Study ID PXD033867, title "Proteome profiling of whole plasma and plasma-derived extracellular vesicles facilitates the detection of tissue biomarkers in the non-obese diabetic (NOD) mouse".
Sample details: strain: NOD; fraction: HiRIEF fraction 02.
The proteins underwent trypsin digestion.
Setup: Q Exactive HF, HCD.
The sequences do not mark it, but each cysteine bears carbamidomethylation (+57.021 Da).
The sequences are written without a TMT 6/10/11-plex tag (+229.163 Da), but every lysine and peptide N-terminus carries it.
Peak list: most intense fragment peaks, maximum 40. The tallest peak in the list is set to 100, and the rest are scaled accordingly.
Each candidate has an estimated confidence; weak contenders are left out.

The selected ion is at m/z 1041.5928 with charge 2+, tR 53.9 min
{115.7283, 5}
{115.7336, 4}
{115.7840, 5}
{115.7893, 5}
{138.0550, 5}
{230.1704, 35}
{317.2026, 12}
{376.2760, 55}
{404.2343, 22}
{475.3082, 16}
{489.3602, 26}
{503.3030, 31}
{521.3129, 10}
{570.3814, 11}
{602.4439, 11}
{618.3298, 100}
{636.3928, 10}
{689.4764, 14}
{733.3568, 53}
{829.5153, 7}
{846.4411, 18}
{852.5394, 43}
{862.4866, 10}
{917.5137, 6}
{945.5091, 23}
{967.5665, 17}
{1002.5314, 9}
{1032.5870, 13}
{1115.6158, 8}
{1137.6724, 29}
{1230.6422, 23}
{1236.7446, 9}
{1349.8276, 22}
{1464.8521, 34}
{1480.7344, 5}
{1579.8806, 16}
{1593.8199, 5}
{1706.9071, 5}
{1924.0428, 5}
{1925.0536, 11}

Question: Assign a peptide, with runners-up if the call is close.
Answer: SSVDDLVGIDYSLLK - 0.99

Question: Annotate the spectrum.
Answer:
376.2760 → y1
489.3602 → y2
602.4439 → y3
689.4764 → y4
852.5394 → y5
967.5665 → y6
1137.6724 → y8
1236.7446 → y9
1349.8276 → y10
1464.8521 → y11
1579.8806 → y12
317.2026 → b1
404.2343 → b2
503.3030 → b3
618.3298 → b4
733.3568 → b5
846.4411 → b6
945.5091 → b7
1002.5314 → b8
1115.6158 → b9
1230.6422 → b10
1480.7344 → b12
1593.8199 → b13
1706.9071 → b14
475.3082 → a3
917.5137 → a7
1032.5870 → precursor-H2O^2
230.1704 → tag ion

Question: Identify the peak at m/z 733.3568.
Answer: m/z 733.3568 is labelled b5, which refers to the first 5 residues (SSVDD), charge 1+.

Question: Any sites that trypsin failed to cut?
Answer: Missed sites: 0.

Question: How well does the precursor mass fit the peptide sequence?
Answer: Theoretical m/z 1041.5904; mass error +2.3 ppm.